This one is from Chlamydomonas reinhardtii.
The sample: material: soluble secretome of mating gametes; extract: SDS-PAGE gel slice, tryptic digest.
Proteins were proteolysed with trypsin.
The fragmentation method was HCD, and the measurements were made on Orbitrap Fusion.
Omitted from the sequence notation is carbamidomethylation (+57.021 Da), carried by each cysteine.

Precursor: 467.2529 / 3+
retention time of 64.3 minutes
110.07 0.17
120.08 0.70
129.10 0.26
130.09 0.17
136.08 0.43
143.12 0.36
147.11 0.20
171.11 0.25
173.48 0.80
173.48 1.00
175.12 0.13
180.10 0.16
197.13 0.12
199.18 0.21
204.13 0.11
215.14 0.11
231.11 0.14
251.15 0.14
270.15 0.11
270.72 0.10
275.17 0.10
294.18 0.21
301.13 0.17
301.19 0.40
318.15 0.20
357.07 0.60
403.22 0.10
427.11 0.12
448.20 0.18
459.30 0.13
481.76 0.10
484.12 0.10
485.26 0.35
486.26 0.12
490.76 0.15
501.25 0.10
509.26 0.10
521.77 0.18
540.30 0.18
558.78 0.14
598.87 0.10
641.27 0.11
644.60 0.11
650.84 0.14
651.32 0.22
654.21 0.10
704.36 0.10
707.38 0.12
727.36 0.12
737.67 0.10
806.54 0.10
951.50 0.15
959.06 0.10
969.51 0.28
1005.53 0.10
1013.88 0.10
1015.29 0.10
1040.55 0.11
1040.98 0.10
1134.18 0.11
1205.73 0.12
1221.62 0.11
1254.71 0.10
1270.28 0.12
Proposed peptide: IGIM[+15.9949]PGYIHTPGK 0.99
Modifications: oxidation on M4 | Molecular formula: C64H102N16O17S | Theoretical neutral mass: 1398.7330 Da | Bond coverage: 7 of 12 | Source protein: Succinate--CoA ligase [ADP-forming] subunit alpha, mitochondrial (CHLRE_03g193850v5, A8IWJ8) | Species: Chlamydomonas reinhardtii | Stretches of unproven order: I1-G2, P5-I8, H9-T10
Annotation:
y1: 147.11
y2: 204.13
y3: 301.19
y5++: 270.15
y9: 969.51
y9++: 485.26
y10++: 558.78
b2: 171.11
y1-H2O: 129.10
y1-NH3: 130.09
y9-H2O: 951.50
a2: 143.12
int(GIM[+15.9949]): 318.15
imm(H): 110.07
imm(Y): 136.08